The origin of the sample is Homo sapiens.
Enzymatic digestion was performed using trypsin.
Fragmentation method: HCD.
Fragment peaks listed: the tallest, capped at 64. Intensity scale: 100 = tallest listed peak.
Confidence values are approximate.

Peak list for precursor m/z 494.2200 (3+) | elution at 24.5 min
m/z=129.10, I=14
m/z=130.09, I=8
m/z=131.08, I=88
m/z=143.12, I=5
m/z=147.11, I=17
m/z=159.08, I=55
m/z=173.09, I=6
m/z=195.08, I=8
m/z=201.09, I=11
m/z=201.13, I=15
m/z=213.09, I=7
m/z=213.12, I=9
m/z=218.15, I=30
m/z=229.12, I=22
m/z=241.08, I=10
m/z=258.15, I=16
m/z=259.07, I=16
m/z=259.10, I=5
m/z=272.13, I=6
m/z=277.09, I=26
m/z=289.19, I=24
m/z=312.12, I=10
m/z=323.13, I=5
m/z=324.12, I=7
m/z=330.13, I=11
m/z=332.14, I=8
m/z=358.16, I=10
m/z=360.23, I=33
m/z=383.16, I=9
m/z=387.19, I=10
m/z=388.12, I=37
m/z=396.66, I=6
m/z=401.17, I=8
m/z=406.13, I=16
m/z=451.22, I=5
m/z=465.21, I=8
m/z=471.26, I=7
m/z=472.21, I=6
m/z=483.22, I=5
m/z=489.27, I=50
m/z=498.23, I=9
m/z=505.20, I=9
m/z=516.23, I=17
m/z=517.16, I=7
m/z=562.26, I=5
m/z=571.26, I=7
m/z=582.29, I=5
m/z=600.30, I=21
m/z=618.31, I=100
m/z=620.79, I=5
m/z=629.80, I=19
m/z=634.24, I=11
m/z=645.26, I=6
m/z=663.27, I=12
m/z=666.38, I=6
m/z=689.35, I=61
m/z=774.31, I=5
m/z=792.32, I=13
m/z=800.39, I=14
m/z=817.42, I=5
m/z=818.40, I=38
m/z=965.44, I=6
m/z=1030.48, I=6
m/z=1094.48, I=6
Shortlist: {"SAVEEM[Oxidation]EAEEAAAK": "90%"}
Molecular formula: C59H97N15O27S
Explained intensity: 84%
Bonds covered: 12 of 13
Species: Homo sapiens
Measured neutral mass: 1479.638 Da
Order taken from the database: S1-A2
Identified fragments: y1-H2O = 129.10, y1-NH3 = 130.09, a2 = 131.08, y1 = 147.11, b2 = 159.08, int(EA-CO) = 173.09, int(EA) = 201.09, y2-NH3 = 201.13, y2 = 218.15, int(VE) = 229.12, int(EE-H2O) = 241.08, b3 = 258.15, int(EE) = 259.10, int(EAA) = 272.13, int(EM[Oxidation]) = 277.09, y3 = 289.19, int(EAE-H2O) = 312.12, int(EAE) = 330.13, int(VEE) = 358.16, y4 = 360.23, b4 = 387.19, int(EEM[Oxidation]-H2O) = 388.12, int(AEEA) = 401.17, int(EEM[Oxidation]) = 406.13, y9-CH4SO(2+) = 451.22, y5-H2O = 471.26, y9(2+) = 483.22, y5 = 489.27, b5-H2O = 498.23, int(VEEM[Oxidation]) = 505.20, b5 = 516.23, y6-H2O = 600.30, y6 = 618.31, b6-H2O = 645.26, b6 = 663.27, y7 = 689.35, b7-H2O = 774.31, b7 = 792.32, y8-H2O = 800.39, y8 = 818.40, y9 = 965.44, y10-CH4SO = 1030.48, y10 = 1094.48